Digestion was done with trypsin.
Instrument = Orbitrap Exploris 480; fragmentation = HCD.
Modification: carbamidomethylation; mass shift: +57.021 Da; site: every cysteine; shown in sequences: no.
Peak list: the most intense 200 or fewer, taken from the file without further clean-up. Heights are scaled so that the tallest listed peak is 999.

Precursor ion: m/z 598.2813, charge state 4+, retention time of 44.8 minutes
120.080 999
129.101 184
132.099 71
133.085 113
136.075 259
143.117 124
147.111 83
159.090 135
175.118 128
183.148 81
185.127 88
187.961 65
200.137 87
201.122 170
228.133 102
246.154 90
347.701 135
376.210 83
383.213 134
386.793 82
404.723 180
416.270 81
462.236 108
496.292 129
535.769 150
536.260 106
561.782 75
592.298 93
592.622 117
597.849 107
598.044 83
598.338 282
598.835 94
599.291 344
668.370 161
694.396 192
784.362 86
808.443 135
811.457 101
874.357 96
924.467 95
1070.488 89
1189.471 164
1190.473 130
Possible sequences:
- EGFETDHYIDIFDGGPTLHAR | fairly confident, 90%
Monoisotopic mass: 2389.0975 Da | Precursor mass error: -0.6 ppm | Share of listed intensity explained: 47% | Precursor neutral mass: 2389.096 Da
Peaks accounted for: {"175.12": "y(1)", "246.15": "y(2)", "383.21": "y(3)", "496.29": "y(4)", "694.40": "y(6)", "347.70": "y(6)++", "376.21": "y(7)++", "808.44": "y(8)", "404.72": "y(8)++", "462.24": "y(9)++", "535.77": "y(10)++", "1189.47": "b(10)-H2O", "120.08": "imm(F)", "136.08": "imm(Y)", "1190.47": "b(10)-H2O isotope"}